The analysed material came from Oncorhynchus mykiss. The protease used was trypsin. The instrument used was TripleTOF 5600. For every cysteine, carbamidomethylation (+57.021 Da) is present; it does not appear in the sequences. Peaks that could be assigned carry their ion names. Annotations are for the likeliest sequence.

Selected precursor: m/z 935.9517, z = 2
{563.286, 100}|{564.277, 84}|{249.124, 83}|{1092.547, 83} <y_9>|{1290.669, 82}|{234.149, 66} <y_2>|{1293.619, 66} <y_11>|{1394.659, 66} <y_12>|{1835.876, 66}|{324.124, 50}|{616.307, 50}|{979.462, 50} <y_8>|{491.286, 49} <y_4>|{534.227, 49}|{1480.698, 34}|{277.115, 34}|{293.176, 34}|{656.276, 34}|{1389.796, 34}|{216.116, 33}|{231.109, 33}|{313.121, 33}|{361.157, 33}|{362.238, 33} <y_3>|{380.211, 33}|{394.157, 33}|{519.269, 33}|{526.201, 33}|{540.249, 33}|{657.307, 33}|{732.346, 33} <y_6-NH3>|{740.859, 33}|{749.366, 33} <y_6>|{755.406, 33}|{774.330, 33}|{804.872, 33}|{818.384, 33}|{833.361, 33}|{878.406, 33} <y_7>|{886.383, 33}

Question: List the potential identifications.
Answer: ISEFTSNLTEEEEKSK
Confidence: 99%
Other candidates: none

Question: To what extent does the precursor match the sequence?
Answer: Referenced to the computed m/z of 935.9495, the error is +2.4 ppm.

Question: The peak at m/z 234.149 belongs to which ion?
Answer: Ion: y_2. m/z: 234.149. Corresponds to the last 2 residues (SK), charge 1+.

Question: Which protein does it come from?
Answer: Myosin-9 (LOC110486511, A0A8C7RA30), residues 1019 to 1034; number of other genes with the same peptide: 3.